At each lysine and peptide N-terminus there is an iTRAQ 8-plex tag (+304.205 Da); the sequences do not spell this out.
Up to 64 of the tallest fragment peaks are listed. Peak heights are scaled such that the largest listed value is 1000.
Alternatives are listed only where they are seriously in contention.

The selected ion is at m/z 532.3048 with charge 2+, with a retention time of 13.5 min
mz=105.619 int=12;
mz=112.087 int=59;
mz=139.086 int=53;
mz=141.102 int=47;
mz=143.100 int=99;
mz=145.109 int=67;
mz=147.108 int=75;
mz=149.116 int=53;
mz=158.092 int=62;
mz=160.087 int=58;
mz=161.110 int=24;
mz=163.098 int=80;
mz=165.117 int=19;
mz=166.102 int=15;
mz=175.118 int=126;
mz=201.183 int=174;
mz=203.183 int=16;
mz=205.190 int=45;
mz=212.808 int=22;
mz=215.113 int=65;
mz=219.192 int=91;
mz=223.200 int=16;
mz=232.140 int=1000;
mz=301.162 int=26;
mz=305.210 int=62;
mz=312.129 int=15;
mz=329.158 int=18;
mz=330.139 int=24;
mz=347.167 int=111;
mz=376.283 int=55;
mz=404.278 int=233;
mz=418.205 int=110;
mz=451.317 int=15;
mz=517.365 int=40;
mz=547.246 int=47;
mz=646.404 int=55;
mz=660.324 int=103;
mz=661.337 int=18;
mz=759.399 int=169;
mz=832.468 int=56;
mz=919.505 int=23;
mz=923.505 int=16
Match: VIEAN[+0.9840]GR [firm, 99%]
Formula: C38[13C]7H78N13[15N]O15; Calculated mass: 1062.5976 Da; Error: -2.4 ppm; Share of listed intensity explained: 64%; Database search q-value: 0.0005; Measured neutral mass: 1062.595 Da
Fragment assignments:
175.12	y(1)
232.14	y(2)
347.17	y(3)
418.21	y(4)
547.25	y(5)
660.32	y(6)
404.28	b(1)
517.37	b(2)
646.40	b(3)
832.47	b(5)
158.09	y(1)-17
215.11	y(2)-17
329.16	y(3)-18
330.14	y(3)-17
376.28	a(1)
112.09	R-17 immonium
305.21	intact tag

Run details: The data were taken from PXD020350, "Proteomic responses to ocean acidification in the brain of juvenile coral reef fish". Sampled organism(s): Acanthochromis polyacanthus. Sample details: material: whole brain; time: juvenile, 5 weeks old; extract: protein, tryptic peptides, SCX fractionated; mixed channels: control and elevated CO2 (short-term, long-term, inter-generational) for sensitive and tolerant parental phenotypes. Proteins were cut into peptides with trypsin. MS/MS acquired on Q Exactive HF.